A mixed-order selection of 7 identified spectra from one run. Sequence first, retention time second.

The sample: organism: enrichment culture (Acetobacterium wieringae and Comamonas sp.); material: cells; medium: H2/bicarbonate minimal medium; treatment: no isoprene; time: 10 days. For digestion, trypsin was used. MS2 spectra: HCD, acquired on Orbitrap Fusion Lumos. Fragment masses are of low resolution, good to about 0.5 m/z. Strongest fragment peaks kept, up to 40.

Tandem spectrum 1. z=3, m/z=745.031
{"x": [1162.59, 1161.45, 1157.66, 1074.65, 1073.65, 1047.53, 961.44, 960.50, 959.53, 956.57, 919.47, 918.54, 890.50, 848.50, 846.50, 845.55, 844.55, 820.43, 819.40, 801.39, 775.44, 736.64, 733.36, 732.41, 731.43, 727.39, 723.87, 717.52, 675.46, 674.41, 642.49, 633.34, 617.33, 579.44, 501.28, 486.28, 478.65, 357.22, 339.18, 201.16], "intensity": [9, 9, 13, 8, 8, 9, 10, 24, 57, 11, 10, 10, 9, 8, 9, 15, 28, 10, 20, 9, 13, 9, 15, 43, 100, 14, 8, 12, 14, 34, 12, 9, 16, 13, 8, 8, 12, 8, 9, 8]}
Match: EGVAFEDAVENIDIGGPTMLR (near certain, 99%)
Annotation: b4-H2O 339.18, b4 357.22, b5-H2O 486.28, y5 617.33, b6 633.34, y6 674.41, y6 13C 675.46, y7 731.43, y7 13C 732.41, b8-H2O or y15^2 801.39, b8 819.40, b8 13C 820.43, y8 844.55, y8 13C 845.55, b17-H2O^2 848.50, a9 890.50, b9 918.54, y9 959.53, y9 13C 960.50, b10 1047.53, b11 1161.45
RT: 40.4 min

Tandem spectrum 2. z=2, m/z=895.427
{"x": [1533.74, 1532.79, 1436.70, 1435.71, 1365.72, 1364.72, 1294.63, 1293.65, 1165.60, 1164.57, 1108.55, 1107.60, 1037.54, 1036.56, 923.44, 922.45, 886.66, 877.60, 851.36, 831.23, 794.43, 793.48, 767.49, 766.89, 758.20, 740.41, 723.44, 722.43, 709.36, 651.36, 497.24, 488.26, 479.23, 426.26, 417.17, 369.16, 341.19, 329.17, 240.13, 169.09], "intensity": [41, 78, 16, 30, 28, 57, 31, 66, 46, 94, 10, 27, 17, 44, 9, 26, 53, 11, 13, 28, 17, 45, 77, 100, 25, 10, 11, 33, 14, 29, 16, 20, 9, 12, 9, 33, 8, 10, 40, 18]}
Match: EKPAAEGANEAAYAQNR (near certain, 99%)
Annotation: b2-H2O 240.13, y3 417.17, b4 426.26, b5-H2O 479.23, y4 488.26, b5 497.24, y5 651.36, y14-H2O^2 709.36, y6 722.43, y6 13C 723.44, y15^2 766.89, y7 793.48, y7 13C 794.43, y16^2 831.23, b9-NH3 851.36, p-H2O^2 886.66, y8 922.45, y8 13C 923.44, y9 1036.56, y9 13C 1037.54, y10 1107.60, y10 13C 1108.55, y11 1164.57, y11 13C 1165.60, y12 1293.65, y12 13C 1294.63, y13 1364.72, y13 13C 1365.72, y14 1435.71, y14 13C 1436.70, y15 1532.79, y15 13C 1533.74
RT: 23.1 min

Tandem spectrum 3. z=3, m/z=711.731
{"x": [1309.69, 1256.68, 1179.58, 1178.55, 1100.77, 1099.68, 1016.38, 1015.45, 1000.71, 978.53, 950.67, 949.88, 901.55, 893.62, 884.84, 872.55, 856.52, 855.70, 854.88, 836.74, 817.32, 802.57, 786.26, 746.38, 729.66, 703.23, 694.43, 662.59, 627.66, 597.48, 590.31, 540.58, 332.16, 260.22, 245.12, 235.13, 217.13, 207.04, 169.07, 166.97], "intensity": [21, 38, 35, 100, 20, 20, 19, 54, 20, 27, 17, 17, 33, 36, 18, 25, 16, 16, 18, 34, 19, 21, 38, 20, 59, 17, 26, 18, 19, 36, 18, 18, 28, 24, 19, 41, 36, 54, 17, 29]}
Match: AYLNTLGDSVVVVKDDAIIK (near certain, 99%)
Annotation: a2 207.04, b2-H2O 217.13, b2 235.13, y2 260.22, y14^2 729.66, y15^2 786.26, y7 802.57, y16^2 836.74, y17^2 893.62, y8 901.55, y18^2 949.88, y9 1000.71, y10 1099.68
RT: 36.6 min

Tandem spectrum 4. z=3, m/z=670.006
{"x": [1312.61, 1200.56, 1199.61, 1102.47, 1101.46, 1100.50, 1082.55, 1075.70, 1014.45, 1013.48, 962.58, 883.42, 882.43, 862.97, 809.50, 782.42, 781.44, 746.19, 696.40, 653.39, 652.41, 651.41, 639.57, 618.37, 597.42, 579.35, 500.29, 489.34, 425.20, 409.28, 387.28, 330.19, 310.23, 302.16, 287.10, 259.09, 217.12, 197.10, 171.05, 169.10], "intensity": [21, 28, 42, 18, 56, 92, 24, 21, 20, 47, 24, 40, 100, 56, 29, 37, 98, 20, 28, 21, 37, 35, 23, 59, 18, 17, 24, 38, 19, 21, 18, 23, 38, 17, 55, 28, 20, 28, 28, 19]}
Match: AVSELPVIVSMTYEENAR (near certain, 99%)
Annotation: b2 171.05, b4 387.28, y4 489.34, b5 500.29, b6-H2O 579.35, b6 597.42, y5 618.37, b7 696.40, y6 781.44, y6 13C 782.42, b8 809.50, y7 882.43, y7 13C 883.42, y8 1013.48, y8 13C 1014.45, y9 1100.50, y9 13C 1101.46, y10 1199.61, y10 13C 1200.56, y11 1312.61
RT: 40.1 min

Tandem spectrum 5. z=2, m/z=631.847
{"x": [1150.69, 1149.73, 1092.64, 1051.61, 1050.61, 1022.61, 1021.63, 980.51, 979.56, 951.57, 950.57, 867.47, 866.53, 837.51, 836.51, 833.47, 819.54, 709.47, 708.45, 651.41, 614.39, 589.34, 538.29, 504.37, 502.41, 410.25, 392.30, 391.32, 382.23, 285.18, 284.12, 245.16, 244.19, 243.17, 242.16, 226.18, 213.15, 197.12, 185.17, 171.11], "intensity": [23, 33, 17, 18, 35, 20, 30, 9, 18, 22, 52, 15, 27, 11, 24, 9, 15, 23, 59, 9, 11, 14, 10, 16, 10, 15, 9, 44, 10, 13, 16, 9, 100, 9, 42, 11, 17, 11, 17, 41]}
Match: LGAANQGFLFPK (near certain, 99%)
Annotation: b2 171.11, y2-H2O 226.18, b3 242.16, y2 244.19, y3 391.32, y3 13C 392.30, b5-NH3 410.25, y4 504.37, b6-NH3 538.29, y5 651.41, y6 708.45, y6 13C 709.47, y7-NH3 819.54, y7 836.51, y7 13C 837.51, y8 950.57, y8 13C 951.57, y9 1021.63, y9 13C 1022.61, y10 1092.64, y11 1149.73, y11 13C 1150.69
RT: 35.5 min

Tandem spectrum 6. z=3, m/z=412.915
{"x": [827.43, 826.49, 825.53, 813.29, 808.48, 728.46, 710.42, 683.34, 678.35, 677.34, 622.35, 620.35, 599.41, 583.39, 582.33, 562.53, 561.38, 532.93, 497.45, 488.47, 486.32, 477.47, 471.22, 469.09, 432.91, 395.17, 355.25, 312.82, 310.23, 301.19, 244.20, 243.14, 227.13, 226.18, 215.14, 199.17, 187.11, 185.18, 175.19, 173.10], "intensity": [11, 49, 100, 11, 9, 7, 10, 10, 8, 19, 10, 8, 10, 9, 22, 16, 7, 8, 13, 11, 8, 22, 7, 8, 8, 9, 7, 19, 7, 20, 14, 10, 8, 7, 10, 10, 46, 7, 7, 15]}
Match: LGLKPELNQPK (near certain, 99%)
Annotation: y3^2 187.11, y2-H2O 226.18, y2-NH3 227.13, y2 244.20, y3-NH3 355.25, y8^2 477.47, y4 486.32, b9-H2O^2 488.47, b9^2 497.45, y10^2 562.53, y5 599.41, y6 728.46, y7-NH3 808.48, y7 825.53, y7 13C 826.49
RT: 27.8 min

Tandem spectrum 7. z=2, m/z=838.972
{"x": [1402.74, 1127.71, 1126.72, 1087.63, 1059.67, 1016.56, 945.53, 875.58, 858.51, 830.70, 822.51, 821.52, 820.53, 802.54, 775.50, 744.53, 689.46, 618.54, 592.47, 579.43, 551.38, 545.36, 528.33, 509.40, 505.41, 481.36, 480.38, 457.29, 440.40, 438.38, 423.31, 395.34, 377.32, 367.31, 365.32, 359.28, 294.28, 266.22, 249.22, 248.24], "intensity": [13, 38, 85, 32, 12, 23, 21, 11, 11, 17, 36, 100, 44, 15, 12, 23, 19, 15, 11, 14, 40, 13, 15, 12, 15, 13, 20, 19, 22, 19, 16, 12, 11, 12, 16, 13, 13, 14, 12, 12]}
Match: IATHQPQVIAIQETK (near certain, 99%)
Annotation: y2 248.24, y3-H2O 359.28, y3 377.32, a4 395.34, b4 423.31, b8^2 438.38, y4 505.41, b5 551.38, y5 618.54, y6 689.46, y7 802.54, b8-NH3 858.51, b8 875.58, b10 1059.67, y10 1126.72, y10 13C 1127.71
RT: 28.4 min